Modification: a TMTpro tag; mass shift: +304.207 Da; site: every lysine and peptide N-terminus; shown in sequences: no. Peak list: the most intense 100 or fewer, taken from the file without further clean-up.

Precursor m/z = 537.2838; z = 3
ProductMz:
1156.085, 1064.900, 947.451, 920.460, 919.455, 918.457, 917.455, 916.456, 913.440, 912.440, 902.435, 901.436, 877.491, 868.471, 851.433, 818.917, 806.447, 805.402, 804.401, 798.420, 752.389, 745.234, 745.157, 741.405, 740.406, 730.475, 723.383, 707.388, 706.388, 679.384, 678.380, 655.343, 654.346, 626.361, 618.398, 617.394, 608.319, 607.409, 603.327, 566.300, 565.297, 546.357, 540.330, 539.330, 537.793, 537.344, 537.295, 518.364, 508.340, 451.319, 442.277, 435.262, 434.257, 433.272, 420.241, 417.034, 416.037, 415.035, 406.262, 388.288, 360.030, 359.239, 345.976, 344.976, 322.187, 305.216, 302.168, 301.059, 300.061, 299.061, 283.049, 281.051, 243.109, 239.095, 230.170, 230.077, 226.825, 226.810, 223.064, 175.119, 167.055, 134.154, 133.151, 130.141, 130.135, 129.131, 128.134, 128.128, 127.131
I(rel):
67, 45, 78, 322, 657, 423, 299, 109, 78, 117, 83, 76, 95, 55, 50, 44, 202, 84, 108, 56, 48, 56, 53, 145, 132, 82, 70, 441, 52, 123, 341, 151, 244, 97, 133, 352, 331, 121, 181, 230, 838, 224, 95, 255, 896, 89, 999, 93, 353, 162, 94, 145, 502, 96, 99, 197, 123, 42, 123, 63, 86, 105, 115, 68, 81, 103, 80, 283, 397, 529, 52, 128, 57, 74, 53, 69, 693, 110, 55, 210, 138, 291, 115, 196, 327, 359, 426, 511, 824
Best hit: EMLQNSPM(ox)ALR, almost certain
Chemical formula: C61[13C]7H117N17[15N]2O21S2
Theoretical neutral mass: 1608.8288 Da
Error: +0.5 ppm
Share of listed intensity explained: 38%
Precursor neutral mass: 1608.830 Da
Residues the ladder does not order: N5-S6, P7-M8, A9-L10
Ions assigned: 565.297 (b2), 127.131 (tag reporter), 128.128 (tag reporter), 434.257 (b1), 128.134 (tag reporter), 129.131 (tag reporter), 678.380 (b3), 130.135 (tag reporter), 134.154 (tag reporter), 539.330 (y5-CH4SO), 566.300 (b2 M+1), 175.119 (y1), 806.447 (b4), 130.141 (tag reporter), 603.327 (y5), 435.262 (b1 M+1), 740.406 (y7-CH4SO), 406.262 (a1), 679.384 (b3 M+1), 133.151 (tag reporter), 804.401 (y7), 359.239 (y3), 305.216 (tag ion), 626.361 (y6-CH4SO), 540.330 (y5-CH4SO M+1), 442.277 (y4-CH4SO), 805.402 (y7 M+1), 302.168 (y5 2+)

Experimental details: Protein digestion was performed with trypsin. Measurements were performed with Orbitrap Fusion Lumos as the instrument.